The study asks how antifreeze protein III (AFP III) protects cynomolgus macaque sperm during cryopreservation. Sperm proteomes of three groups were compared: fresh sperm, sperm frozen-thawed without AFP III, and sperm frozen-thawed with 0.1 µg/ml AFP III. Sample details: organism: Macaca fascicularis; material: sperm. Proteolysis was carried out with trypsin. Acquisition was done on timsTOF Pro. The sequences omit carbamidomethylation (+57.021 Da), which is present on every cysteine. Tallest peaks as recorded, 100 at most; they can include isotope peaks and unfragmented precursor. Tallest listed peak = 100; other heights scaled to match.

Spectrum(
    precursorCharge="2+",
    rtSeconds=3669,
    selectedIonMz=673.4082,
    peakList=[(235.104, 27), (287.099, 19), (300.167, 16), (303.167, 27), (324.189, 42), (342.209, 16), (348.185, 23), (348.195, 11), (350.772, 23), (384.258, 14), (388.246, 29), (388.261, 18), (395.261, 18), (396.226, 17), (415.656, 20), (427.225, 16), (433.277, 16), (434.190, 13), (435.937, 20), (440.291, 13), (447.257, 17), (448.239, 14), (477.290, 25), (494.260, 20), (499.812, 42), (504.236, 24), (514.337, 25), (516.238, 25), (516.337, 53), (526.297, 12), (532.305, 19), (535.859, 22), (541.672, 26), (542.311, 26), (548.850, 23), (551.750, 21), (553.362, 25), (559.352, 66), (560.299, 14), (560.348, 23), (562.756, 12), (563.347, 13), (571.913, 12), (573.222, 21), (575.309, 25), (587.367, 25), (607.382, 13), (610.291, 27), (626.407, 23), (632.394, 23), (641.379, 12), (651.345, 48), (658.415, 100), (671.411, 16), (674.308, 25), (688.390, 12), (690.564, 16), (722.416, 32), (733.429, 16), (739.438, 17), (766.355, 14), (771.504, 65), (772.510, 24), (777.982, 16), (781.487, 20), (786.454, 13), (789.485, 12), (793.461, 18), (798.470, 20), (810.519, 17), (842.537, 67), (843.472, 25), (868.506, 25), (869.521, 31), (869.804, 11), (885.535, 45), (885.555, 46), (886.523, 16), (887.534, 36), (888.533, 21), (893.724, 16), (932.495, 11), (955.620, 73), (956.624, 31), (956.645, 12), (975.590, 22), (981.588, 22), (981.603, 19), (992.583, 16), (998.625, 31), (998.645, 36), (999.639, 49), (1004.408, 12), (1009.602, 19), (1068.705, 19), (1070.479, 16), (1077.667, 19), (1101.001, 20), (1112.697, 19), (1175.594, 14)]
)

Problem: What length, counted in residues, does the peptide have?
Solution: Its length is 11 residues.

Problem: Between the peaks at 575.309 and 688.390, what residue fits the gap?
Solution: Observed 113.081, residue mass 113.084, matched to leucine or isoleucine (L/I).

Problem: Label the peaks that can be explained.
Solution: 388.261 -> y3, 559.352 -> y4, 658.415 -> y5, 771.504 -> y6, 885.555 -> y7, 998.645 -> y8, 499.812 -> y8(2+), 235.104 -> b2, 348.195 -> b3, 575.309 -> b5, 688.390 -> b6, 868.506 -> y7-17, 981.603 -> y8-17, 384.258 -> int LVK(+43.01), 772.510 -> y6+i

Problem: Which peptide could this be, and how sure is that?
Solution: AYILNLVK(+43.01)QIK
P(correct): 0.85
Alternative assignments: another sequence or form, probability 0.15

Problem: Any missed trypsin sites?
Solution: Zero.

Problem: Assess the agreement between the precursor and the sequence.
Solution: Computed m/z 673.4137, giving -8.2 ppm error.

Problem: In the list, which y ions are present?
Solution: y3, y4, y5, y6, y7 and y8.

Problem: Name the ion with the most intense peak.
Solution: The m/z 658.415 peak is y5, meaning the last 5 residues (VKQIK), charge 1+.